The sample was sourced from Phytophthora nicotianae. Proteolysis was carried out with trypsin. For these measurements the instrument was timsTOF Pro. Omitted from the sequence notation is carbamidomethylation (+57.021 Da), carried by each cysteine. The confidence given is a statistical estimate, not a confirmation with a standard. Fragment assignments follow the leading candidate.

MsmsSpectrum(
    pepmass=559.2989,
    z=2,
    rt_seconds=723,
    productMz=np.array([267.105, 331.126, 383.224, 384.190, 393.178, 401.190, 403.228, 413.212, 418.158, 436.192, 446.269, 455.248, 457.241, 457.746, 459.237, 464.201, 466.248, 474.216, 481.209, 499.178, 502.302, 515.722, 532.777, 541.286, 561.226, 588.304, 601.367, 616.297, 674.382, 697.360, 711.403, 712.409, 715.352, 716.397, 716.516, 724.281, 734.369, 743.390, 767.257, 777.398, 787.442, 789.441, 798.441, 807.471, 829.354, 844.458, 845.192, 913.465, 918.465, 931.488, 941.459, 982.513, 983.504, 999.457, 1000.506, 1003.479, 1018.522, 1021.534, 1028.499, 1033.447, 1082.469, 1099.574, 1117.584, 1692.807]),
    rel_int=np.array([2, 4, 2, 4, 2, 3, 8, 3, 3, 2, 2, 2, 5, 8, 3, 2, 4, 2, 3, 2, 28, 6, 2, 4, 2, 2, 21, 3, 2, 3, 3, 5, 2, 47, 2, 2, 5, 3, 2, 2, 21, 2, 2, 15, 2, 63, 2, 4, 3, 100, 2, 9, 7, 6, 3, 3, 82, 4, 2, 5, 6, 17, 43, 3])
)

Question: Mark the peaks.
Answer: y3 403.228, y4 502.302, y5 601.367, y6 716.397, y7 787.442, y8 844.458, y9 931.488, y9^2+ 466.248, y10 1018.522, b7 616.297, y9-18^2+ 457.241, y10-18 1000.506, b5-18 384.190, b8-18 697.360, a7 588.304, parent 1117.584, int SGAD 331.126

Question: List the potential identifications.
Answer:
  VSSGADVVVER (99%)

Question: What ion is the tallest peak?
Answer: That peak, m/z 931.488, is y9: the last 9 residues (SGADVVVER), charge 1+.

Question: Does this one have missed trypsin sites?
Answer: Missed sites: 0.

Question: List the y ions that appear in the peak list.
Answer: y3, y4, y5, y6, y7, y8, y9 and y10.

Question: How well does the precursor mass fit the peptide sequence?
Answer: Calculation gives m/z 559.2960, hence an error of +5.1 ppm.